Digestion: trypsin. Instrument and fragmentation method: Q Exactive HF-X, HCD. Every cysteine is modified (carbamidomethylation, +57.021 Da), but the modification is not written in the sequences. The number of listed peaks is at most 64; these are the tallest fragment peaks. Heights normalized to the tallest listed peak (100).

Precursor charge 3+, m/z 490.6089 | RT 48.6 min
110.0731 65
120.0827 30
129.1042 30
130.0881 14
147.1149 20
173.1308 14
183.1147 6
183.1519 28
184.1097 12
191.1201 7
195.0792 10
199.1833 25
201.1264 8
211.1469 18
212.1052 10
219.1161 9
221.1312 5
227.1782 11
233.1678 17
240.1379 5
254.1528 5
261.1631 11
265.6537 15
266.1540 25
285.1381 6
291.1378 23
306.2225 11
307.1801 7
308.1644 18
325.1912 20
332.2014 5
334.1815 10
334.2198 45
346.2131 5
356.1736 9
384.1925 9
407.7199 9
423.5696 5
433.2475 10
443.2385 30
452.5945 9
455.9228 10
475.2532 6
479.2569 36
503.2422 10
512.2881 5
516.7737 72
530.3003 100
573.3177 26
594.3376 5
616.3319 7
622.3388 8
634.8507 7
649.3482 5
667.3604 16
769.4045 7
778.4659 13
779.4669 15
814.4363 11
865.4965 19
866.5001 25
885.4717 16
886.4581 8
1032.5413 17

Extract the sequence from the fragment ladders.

The uncharged mass of the precursor at m/z 490.6089 (3+) is 1468.805 Da.

y series read C-terminus first; origin at water plus a proton (19.018):
y1 147.1149: +128.0971 = K
y3 346.2131: +199.0982 = possibly A + Q
y4 433.2475: +87.0344 = S
y5 530.3003: +97.0528 = P
y6 667.3604: +137.0601 = H
y7 814.4363: +147.0759 = F
y8 885.4717: +71.0354 = A
y9 1032.5413: +147.0696 = F
MH+ exceeds the last y ion by 437.27, corresponding to a gap, not read here

b fragments, read from the N-terminus, starting with one proton (1.007):
b2 212.1052: +211.0979 = possibly N + P
b3 325.1912: +113.0860 = L/I

From b 325.1912, y 1032.5413 and the neutral mass: 113.09 = L/I

Together the steps give <gap 211.0979>LLFAFHPS<gap 199.0982>K, with each open stretch written as its mass. Any L could be I.

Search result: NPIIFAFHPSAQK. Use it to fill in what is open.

211.0979: NP, 211.096 by calculation
199.0982: AQ, 199.096 by calculation
Calculated mass 1468.783 Da; observed 1468.805 Da.

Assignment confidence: confident
Peak labels:
- y1, 147.1149
- y3, 346.2131
- y4, 433.2475
- y5, 530.3003
- y5++, 265.6537
- y6, 667.3604
- y6++, 334.1815
- y7, 814.4363
- y7++, 407.7199
- y8, 885.4717
- y8++, 443.2385
- y9, 1032.5413
- y9++, 516.7737
- y10++, 573.3177
- y12+++, 452.5945
- b2, 212.1052
- b3, 325.1912
- y1-H2O, 129.1042
- y1-NH3, 130.0881
- y5-H2O, 512.2881
- y6-H2O, 649.3482
- b2-NH3, 195.0792
- b3-H2O, 307.1801
- b3-NH3, 308.1644
- a2, 184.1097
- int(PI-CO), 183.1519
- int(FA-CO), 191.1201
- int(II-CO), 199.1833
- int(PI), 211.1469
- int(FA), 219.1161
- int(II), 227.1782
- int(IF-CO), 233.1678
- int(IF), 261.1631
- int(FH), 285.1381
- int(IFA), 332.2014
- int(AFH), 356.1736
- int(PSAQ), 384.1925
- immonium H, 110.0731
- immonium F, 120.0827